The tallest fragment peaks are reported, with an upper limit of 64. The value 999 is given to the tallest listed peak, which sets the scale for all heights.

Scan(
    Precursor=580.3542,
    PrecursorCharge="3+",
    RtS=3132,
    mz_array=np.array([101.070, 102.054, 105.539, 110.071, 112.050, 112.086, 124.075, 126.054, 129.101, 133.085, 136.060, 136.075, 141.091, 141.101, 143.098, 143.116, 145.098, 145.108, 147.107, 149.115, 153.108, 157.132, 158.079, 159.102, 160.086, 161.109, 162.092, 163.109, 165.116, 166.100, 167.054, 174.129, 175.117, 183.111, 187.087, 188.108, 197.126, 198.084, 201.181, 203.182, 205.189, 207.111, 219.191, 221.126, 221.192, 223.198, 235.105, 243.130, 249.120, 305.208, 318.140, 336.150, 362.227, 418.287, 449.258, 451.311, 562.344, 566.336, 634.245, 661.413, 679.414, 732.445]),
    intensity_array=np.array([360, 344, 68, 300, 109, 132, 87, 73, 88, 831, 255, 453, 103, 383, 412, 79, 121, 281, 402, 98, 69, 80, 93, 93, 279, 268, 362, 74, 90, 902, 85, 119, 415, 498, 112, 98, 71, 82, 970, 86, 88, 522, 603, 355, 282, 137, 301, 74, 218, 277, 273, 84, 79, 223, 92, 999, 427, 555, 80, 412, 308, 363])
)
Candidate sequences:
* [iTRAQ8plex]-GSLVALQSIDK[iTRAQ8plex] [0.99]
Matched intensity: 23%
Bond coverage: 8 of 10
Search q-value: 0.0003
Residues whose order the peaks leave open: L6-S8
Labelled peaks: 451.31 y1, 566.34 y2, 679.41 y3, 362.23 b1, 449.26 b2, 562.34 b3, 661.41 b4, 732.45 b5, 101.07 Q immonium, 305.21 tag ion

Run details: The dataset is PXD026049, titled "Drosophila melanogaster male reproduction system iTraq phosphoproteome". The sample was prepared from Drosophila melanogaster. Conditions of this sample: material: male reproductive system (testis, accessory gland, ejaculatory duct, ejaculatory bulb); extract: TiO2 phosphopeptide enrichment; mixed conditions: Wolbachia wMel-infected and uninfected males, 3 replicates each. The protease used was trypsin. Measured on Q Exactive HF (HCD).